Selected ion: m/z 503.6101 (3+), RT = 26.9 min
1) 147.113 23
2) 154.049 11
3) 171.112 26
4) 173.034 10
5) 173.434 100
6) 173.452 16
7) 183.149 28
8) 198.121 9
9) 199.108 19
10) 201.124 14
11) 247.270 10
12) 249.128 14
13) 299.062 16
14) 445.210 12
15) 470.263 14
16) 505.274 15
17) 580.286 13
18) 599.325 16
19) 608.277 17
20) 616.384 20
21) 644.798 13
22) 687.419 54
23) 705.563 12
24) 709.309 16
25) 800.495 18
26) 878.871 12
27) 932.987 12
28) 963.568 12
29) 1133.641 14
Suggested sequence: TPLSM(ox)YLANKNIK
Match probability: 99%
Runners-up: -
PTMs: oxidation on M5
Chemical formula: C67H113N17O20S
Monoisotopic mass: 1507.8069 Da
Backbone bonds with an ion: 7 of 12
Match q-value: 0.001
From protein: Putative pyruvate, phosphate dikinase regulatory protein (CD630_24110, Q181Z6)
Protein positions: 159-171
Protein's organism: Clostridioides difficile
Order taken from the database: T1-P2, S4-M5, N9-I12
Ions assigned:
687.419,y(6)
171.112,a(2)
147.113,y(1)
616.384,y(5)
199.108,b(2)
800.495,y(7)
608.277,int. PLSM(ox)Y
709.309,b(6)
599.325,y(10) 2+
1133.641,y(10)-CH4SO
963.568,y(8)

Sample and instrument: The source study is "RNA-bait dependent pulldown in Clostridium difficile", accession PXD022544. Sample origin: Clostridioides difficile 630. Conditions of this sample: strain: 630; material: cell lysate; extract: RNA-bait pull-down eluate (streptavidin beads). Protease used: trypsin. Data were collected with HCD fragmentation on Orbitrap Fusion.